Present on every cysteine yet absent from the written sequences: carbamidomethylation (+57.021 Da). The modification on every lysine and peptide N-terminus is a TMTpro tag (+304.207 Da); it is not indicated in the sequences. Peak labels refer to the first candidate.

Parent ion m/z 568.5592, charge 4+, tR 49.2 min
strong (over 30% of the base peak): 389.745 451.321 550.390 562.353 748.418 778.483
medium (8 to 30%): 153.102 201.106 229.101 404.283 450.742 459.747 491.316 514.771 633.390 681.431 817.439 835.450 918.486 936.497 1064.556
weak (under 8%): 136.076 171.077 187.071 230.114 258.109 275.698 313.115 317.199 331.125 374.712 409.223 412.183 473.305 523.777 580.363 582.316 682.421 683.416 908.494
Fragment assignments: y1 451.321; y2 550.390; y2(2+) 275.698; y3 681.431; y4 778.483; y4(2+) 389.745; b1 404.283; b2 491.316; b3 562.353; b4 633.390; b5 748.418; b6 835.450; b7 936.497; b8 1064.556; b2-H2O 473.305; b6-H2O 817.439; b7-H2O 918.486; int AD 187.071; int PM-CO 201.106; int PM 229.101; int TQ 230.114; int AAD 258.109; int DGGT 331.125
Proposed peptides:
  VSAADSTQVDGGTPMVK [99%]
Monoisotopic mass: 2270.2073 Da
Precursor error: +0.2 ppm
Explained intensity: 81%
Bond coverage: 12 of 16
Order taken from the database: V9-T13

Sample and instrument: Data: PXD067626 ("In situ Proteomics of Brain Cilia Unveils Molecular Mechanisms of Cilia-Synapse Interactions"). The biological material was derived from Mus musculus. The sample: extract: streptavidin-enriched biotinylated proteins; fraction: fraction 5. Proteolytic enzyme: trypsin. The peptide ions were fragmented by HCD.